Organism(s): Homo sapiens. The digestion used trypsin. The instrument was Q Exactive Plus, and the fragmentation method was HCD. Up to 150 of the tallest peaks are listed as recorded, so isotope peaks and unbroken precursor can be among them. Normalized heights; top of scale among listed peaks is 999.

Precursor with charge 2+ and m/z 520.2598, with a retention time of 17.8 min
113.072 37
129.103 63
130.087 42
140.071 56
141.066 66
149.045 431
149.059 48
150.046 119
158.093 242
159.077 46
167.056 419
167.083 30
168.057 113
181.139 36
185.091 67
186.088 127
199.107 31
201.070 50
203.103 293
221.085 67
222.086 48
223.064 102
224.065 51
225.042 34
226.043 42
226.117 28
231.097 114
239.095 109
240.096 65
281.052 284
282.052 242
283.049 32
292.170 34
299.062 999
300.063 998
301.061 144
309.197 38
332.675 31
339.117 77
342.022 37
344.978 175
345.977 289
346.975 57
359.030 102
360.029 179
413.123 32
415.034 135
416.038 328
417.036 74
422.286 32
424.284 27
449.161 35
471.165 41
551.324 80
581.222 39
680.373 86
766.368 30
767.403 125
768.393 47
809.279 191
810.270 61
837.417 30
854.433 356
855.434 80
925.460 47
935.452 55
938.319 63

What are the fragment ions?
181.139 = y1 +R(+6.02), 309.197 = y2 +Q, 422.286 = y3 +I, 551.324 = y4 +E, 680.373 = y5 +E, 767.403 = y6 +S, 854.433 = y7 +S, 925.460 = y8 +A, 186.088 = b2 +NA, 292.170 = y2-NH3, 837.417 = y7-NH3, 158.093 = a2, 855.434 = y7 iso1

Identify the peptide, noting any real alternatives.
NASSEEIQR(+6.02)
ID confidence: 99%
Other contenders: nothing close

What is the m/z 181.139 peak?
At m/z 181.139: y1, corresponding to the last residue (R), charge 1+.

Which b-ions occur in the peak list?
b2.

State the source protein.
Nuclear RNA export factor 1 (NXF1, Q9UBU9), residues 538 to 546.

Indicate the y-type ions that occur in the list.
y1, y2, y3, y4, y5, y6, y7 and y8.